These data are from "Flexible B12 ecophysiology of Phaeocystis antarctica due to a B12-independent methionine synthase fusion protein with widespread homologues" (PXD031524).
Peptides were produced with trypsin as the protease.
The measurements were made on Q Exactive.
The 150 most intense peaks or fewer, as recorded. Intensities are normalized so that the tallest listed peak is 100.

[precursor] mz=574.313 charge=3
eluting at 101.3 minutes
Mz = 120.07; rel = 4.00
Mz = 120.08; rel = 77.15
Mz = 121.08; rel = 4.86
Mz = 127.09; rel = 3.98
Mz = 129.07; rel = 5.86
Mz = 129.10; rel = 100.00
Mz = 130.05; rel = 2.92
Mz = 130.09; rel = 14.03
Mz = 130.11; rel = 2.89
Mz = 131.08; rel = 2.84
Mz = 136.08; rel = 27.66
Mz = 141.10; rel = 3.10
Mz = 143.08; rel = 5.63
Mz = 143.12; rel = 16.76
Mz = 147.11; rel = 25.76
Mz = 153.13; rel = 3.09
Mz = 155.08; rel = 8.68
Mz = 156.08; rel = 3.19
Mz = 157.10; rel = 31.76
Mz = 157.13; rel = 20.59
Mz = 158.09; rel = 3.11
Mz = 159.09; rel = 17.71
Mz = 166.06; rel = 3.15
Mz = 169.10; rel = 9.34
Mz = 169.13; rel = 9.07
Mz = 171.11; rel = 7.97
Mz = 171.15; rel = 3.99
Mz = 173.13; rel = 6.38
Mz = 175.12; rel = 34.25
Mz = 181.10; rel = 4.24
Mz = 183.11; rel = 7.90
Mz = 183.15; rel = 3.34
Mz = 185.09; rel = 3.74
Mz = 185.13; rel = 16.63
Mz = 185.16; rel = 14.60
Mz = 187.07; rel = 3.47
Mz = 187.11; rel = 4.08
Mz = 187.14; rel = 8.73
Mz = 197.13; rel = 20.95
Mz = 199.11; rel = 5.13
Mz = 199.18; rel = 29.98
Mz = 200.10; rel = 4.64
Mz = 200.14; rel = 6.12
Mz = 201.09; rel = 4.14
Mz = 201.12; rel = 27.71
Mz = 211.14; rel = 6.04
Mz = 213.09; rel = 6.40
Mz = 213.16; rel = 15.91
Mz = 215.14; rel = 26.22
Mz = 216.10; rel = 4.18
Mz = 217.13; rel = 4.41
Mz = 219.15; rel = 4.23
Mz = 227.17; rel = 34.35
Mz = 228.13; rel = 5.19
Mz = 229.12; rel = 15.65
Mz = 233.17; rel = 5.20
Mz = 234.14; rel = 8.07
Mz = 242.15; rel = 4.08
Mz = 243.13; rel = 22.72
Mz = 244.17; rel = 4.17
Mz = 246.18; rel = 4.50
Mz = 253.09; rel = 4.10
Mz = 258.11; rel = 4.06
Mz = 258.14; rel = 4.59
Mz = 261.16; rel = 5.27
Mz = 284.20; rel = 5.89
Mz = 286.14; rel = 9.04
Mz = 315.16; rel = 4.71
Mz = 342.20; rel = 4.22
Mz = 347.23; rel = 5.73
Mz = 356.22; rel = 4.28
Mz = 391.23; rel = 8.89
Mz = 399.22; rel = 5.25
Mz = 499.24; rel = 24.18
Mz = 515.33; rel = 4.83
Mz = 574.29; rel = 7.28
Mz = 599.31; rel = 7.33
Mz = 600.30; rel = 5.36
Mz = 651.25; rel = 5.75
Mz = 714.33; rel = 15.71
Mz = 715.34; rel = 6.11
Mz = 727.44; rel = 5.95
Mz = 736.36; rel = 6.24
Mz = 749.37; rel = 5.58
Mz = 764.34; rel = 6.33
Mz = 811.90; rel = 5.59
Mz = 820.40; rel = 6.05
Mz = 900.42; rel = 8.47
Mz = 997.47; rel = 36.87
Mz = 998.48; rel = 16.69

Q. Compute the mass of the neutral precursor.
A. Result 1719.917 Da; calc: (m/z − 1.00728) × 3.

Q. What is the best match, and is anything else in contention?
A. GVELLLVPWDHDISK [99%]

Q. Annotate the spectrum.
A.
147.11  y1
234.14  y2
347.23  y3
599.31  y5
714.33  y6
900.42  y7
997.47  y8
499.24  y8(2+)
157.10  b2
286.14  b3
399.22  b4
130.09  y1-NH3
129.10  a2
258.14  a3
342.20  int(VEL)
651.25  int(PWDHD)
159.09  W immonium
130.11  a2 13C
715.34  y6 13C

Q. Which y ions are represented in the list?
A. y1, y2, y3, y5, y6, y7 and y8.

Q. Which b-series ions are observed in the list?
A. b2, b3 and b4.